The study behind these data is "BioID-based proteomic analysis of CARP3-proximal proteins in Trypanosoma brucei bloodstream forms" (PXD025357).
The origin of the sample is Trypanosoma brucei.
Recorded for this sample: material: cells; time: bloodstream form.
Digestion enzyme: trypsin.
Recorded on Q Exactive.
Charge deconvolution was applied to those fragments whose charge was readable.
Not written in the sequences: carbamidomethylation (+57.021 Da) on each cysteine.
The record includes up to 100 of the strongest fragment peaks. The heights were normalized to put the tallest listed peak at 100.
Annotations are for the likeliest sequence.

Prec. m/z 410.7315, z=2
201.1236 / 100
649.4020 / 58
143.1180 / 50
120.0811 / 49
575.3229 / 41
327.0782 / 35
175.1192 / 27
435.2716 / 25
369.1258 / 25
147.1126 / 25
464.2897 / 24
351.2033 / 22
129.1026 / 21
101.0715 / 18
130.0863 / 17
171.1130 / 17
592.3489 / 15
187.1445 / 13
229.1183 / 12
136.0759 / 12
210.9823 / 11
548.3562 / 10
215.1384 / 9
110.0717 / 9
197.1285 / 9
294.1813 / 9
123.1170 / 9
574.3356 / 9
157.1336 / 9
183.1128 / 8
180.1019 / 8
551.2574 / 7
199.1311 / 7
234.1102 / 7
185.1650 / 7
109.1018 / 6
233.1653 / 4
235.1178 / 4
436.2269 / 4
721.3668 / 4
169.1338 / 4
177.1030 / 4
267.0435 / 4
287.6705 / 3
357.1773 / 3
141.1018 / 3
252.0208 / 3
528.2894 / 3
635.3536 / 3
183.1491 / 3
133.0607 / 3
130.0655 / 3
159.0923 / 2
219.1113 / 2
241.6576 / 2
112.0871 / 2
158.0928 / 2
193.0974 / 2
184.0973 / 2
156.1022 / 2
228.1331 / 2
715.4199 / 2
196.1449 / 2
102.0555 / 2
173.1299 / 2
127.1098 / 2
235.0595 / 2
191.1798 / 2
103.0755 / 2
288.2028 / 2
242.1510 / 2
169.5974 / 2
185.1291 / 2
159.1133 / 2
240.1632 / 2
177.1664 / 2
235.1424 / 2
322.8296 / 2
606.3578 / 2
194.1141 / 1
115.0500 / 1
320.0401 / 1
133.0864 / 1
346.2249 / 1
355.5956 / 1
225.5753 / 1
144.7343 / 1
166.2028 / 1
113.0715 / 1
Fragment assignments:
m/z 147.1126: y1 +K
m/z 294.1813: y2 +F
m/z 351.2033: y3 +G
m/z 464.2897: y4 +I
m/z 592.3489: y5 +Q
m/z 229.1183: b2 +DL
m/z 357.1773: b3 +Q
m/z 129.1026: y1-18
m/z 130.0863: y1-17
m/z 575.3229: y5-17
m/z 201.1236: a2
m/z 101.0715: imm Q
m/z 120.0811: imm F
Suggested sequence: DLQIGFK
Confidence: 95%
Lower-ranked matches: n/a
Modifications: none | Calculated mass: 819.4491 Da | Precursor mass error: -0.7 ppm | Cleavages seen: 5 of 6 | Taxon: Trypanosoma brucei | Residues the ladder does not order: D1-L2